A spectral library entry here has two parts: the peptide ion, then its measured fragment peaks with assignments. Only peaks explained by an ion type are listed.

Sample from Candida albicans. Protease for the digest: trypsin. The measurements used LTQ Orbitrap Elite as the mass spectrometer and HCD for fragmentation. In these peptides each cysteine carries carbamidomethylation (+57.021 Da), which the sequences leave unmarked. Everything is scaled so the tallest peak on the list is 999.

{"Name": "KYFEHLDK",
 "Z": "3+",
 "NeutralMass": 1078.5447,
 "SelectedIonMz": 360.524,
 "ions": [[101.1084, 17, "a1"], [102.0560, 106, "immonium E"], [110.0723, 388, "immonium H"], [120.0817, 283, "immonium F"], [129.1031, 357, "y1-H2O"], [130.0872, 220, "y1-NH3"], [136.0766, 999, "immonium Y"], [147.1136, 331, "y1"], [223.1568, 63, "int. HL-CO"], [244.1301, 21, "y2-H2O"], [249.0986, 76, "int. EH-H2O"], [251.1503, 119, "int. HL"], [256.6466, 24, "y4^2"], [262.1411, 107, "y2"], [267.1093, 88, "int. EH"], [275.1395, 22, "b2-NH3"], [283.1457, 111, "int. YF-CO"], [311.1421, 23, "int. YF"], [354.8487, 17, "parent-NH3^3"], [357.2141, 16, "y3-H2O"], [362.1835, 31, "int. EHL-H2O"], [366.1794, 37, "int. HLD"], [375.2262, 66, "y3"], [380.1951, 71, "int. EHL"], [394.7032, 27, "y6^2"], [396.1685, 15, "int. FEH-H2O"], [414.1792, 77, "int. FEH"], [495.2201, 20, "int. EHLD"], [512.2870, 69, "y4"], [551.2510, 21, "b4-NH3"], [623.3174, 29, "y5-H2O"], [641.3296, 48, "y5"], [788.3991, 58, "y6"]]}
Confidence: 99%